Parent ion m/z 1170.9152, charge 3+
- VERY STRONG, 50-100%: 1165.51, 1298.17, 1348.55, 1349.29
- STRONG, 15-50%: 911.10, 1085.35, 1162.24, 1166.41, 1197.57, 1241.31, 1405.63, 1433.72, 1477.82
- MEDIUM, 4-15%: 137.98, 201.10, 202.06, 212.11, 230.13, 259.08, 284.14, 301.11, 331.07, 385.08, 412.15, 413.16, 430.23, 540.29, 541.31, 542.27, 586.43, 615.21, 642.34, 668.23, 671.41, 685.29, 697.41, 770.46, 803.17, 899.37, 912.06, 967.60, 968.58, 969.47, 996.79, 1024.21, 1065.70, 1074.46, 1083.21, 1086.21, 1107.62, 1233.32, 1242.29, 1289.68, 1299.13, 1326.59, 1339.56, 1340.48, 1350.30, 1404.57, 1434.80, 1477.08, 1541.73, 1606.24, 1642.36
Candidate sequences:
#1 QTAEESGITNSASSTLLSEYNVTNNSVALRTPR 0.99
Monoisotopic mass: 3509.7234 Da | Error: +0.1 ppm | Intensity explained: 34% | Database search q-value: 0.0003 | Protein match: Cell division cycle 5-like protein (CDC5L, Q99459) | Protein positions: 322-354 | Taxon: Homo sapiens | Measured neutral mass: 3509.724 Da
Peaks accounted for: y5 (642.34); y14²⁺ (803.17); y16²⁺ (911.10); y17²⁺ (967.60); y18²⁺ (1024.21); y19²⁺ (1074.46); y22²⁺ (1197.57); y25²⁺ (1348.55); y27²⁺ (1433.72); y28²⁺ (1477.08); y29²⁺ (1541.73); b2 (230.13); b3 (301.11); b4 (430.23); y19-H2O²⁺ (1065.70); b2-H2O (212.11); b3-NH3 (284.14); b4-H2O (412.15); b4-NH3 (413.16); b5-H2O (541.31); b5-NH3 (542.27); b7-H2O (685.29); y25-H2O²⁺ or y25-NH3²⁺ (1339.56)

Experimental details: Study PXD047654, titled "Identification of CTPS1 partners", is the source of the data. Derived from Homo sapiens. Conditions of this sample: strain: HEK293T; material: cells; extract: GFP-Trap immunoprecipitate, on-bead tryptic digest. The protease here was trypsin. Which instrument and fragmentation? Orbitrap Fusion and HCD. Low-resolution MS/MS; allow 0.5 m/z on fragment masses.